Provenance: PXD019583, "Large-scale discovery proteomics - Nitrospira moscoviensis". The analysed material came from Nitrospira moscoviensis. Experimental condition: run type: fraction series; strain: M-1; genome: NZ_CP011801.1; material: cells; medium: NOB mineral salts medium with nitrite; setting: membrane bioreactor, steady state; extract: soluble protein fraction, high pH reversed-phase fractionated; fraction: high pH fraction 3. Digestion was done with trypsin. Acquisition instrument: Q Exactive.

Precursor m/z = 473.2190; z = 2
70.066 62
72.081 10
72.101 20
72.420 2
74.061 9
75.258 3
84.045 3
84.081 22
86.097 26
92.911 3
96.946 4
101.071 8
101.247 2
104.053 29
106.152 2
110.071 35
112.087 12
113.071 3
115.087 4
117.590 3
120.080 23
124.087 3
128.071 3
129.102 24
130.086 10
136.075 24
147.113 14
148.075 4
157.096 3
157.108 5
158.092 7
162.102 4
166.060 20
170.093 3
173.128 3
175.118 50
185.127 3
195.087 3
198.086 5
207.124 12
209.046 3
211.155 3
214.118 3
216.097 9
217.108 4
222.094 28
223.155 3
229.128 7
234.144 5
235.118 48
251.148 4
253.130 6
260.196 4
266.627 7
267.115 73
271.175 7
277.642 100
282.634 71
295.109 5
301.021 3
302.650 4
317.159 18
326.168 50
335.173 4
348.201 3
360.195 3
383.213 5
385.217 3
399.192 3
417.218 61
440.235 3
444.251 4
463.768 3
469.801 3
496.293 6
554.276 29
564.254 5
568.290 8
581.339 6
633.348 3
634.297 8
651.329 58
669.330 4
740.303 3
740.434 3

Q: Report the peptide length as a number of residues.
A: Residues: 8.

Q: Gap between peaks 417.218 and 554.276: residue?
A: The separation is 137.058, consistent with histidine (H) at residue mass 137.059.

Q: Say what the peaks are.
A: 277.64 (y5++); 267.12 (a2); 70.07 (imm(P)); 417.22 (y4); 651.33 (y6); 175.12 (y1); 326.17 (y6++); 235.12 (internal PH); 110.07 (imm(H)); 104.05 (imm(M)); 554.28 (y5); 136.08 (imm(Y)); 207.12 (internal PH-CO); 112.09 (imm(R-NH3)); 101.07 (imm(Q)); 634.30 (y6-NH3); 158.09 (y1-NH3); 295.11 (b2); 157.11 (y1-H2O); 84.05 (imm(Q-NH3)); 360.20 (y3); 195.09 (internal HG)

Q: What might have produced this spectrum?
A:
1. MYPHGGQR | 98%

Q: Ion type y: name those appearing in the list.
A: y1, y3, y4, y5 and y6.

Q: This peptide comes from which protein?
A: Thiol:disulfide interchange protein DsbD N-terminal domain-containing protein (NITMOv2_4501, A0A0K2GIV7), residues 130 to 137.

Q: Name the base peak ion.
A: m/z 277.642 corresponds to y5++, i.e. the last 5 residues (HGGQR), charge 2+.

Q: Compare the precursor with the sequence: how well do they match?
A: m/z calculated: 473.2216. Resulting error: -5.5 ppm.